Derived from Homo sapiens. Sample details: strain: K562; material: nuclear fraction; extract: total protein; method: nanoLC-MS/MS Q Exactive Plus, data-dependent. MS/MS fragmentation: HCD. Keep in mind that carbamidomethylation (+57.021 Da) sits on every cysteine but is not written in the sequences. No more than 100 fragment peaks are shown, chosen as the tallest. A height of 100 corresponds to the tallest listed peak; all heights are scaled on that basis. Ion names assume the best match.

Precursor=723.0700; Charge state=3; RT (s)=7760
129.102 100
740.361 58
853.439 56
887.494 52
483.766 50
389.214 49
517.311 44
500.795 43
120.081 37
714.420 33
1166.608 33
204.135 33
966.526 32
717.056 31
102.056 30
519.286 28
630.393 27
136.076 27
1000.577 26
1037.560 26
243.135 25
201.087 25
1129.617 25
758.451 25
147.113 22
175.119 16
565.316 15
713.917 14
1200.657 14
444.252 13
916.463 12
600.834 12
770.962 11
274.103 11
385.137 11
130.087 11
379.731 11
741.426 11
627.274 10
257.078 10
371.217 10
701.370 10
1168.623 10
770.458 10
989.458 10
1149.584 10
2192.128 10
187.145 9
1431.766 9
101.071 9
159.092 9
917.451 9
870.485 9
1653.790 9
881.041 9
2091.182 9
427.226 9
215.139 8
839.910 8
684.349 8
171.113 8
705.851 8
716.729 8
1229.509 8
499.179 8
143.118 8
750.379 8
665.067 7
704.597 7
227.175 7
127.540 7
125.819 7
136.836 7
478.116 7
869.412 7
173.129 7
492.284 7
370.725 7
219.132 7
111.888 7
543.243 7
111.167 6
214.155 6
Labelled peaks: 147.113 is y_1 +K, 204.135 is y_2 +G, 389.214 is y_4 +GQ, 517.311 is y_5 +K, 630.393 is y_6 +L, 758.451 is y_7 +Q, 379.731 is y_7^2, 887.494 is y_8 +E, 444.252 is y_8^2, 1000.577 is y_9 +L, 500.795 is y_9^2, 1129.617 is y_10 +E, 565.316 is y_10^2, 1200.657 is y_11 +A, 600.834 is y_11^2, 713.917 is y_13^2 +LL, 770.458 is y_14^2 +I, 129.102 is y_1-18, 130.087 is y_1-17, 741.426 is y_7-17, 371.217 is y_7-17^2, 492.284 is y_9-17^2, 102.056 is a_1, 101.071 is immonium Q, 770.962 is y_14^2 M+1
Sequence: EQQNKILLAELEQLKGQGK
Match probability: 90%
Mods: none
Formula: C94H163N27O31
Theoretical neutral mass: 2166.2008 Da
Precursor mass error: -5.8 ppm
Intensity explained: 42%
Order not fixed by the main ion series: E1-K5, G16-Q17